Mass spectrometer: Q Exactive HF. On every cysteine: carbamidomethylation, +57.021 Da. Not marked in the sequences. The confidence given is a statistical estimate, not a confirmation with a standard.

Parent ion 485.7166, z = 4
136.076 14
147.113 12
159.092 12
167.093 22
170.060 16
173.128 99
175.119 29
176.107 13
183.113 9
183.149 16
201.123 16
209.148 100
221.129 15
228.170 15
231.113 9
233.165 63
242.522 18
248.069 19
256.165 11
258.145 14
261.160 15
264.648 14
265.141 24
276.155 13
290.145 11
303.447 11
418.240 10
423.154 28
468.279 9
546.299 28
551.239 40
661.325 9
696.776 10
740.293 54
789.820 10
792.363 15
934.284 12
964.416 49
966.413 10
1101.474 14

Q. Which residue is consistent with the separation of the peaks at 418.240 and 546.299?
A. Delta = 128.059; match: glutamine (Q) (residue mass 128.059).

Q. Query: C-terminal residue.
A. R, arginine.

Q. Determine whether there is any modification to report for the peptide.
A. Nope.

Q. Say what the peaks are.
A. {"173.128": "TV-CO internal", "175.119": "y1", "183.113": "TV-H2O internal", "201.123": "TV internal", "233.165": "a2", "248.069": "SC internal", "261.160": "b2", "264.648": "y4-H2O²⁺", "265.141": "y4-NH3²⁺", "290.145": "y2", "418.240": "y3", "546.299": "y4", "551.239": "y9²⁺", "661.325": "y5", "696.776": "y11²⁺", "740.293": "y12²⁺", "789.820": "y13²⁺", "792.363": "y6", "964.416": "y8", "1101.474": "y9"}

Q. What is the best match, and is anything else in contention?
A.
1. LFTVSCMHGDMDQKDR | 99%

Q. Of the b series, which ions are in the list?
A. b2.